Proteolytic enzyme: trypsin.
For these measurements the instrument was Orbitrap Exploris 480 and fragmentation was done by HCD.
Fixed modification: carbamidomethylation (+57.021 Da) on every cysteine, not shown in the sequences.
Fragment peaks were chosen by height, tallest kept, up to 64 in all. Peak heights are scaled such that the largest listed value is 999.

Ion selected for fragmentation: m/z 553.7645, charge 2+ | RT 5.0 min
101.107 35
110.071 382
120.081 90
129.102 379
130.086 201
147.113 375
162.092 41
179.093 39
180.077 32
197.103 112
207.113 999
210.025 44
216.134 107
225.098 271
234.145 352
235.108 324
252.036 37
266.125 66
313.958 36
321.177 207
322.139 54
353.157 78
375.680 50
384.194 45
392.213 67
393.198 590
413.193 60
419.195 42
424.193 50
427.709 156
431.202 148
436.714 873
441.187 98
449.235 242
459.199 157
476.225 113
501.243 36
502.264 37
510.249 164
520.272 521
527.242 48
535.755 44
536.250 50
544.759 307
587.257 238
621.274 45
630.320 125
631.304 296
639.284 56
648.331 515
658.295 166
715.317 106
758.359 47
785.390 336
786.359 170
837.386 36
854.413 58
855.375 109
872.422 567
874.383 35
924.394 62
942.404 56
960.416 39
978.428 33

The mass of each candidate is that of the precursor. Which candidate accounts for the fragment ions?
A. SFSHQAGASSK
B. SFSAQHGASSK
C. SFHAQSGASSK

Select A (SFSHQAGASSK).

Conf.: 99%
Peaks accounted for: 101.107 immonium K; 110.071 immonium H; 120.081 immonium F; 129.102 y(1)-H2O; 130.086 y(1)-NH3; 147.113 y(1); 197.103 int SH-CO; 207.113 a(2); 216.134 y(2)-H2O; 225.098 int SH; 234.145 y(2); 235.108 b(2); 266.125 int HQ; 321.177 y(3); 322.139 b(3); 353.157 int SHQ; 384.194 y(8)-H2O(2+); 392.213 y(4); 393.198 y(8)(2+); 424.193 int SHQA; 427.709 y(9)-H2O(2+); 431.202 a(4); 436.714 y(9)(2+); 441.187 b(4)-H2O; 449.235 y(5); 459.199 b(4); 501.243 y(10)-H2O(2+); 502.264 y(6)-H2O; 510.249 y(10)(2+); 520.272 y(6); 544.759 parent-H2O(2+); 587.257 b(5); 630.320 y(7)-H2O; 631.304 y(7)-NH3; 648.331 y(7); 658.295 b(6); 715.317 b(7); 758.359 a(8); 785.390 y(8); 786.359 b(8); 854.413 y(9)-H2O; 855.375 b(9)-H2O; 872.422 y(9); 942.404 b(10)-H2O; 960.416 b(10)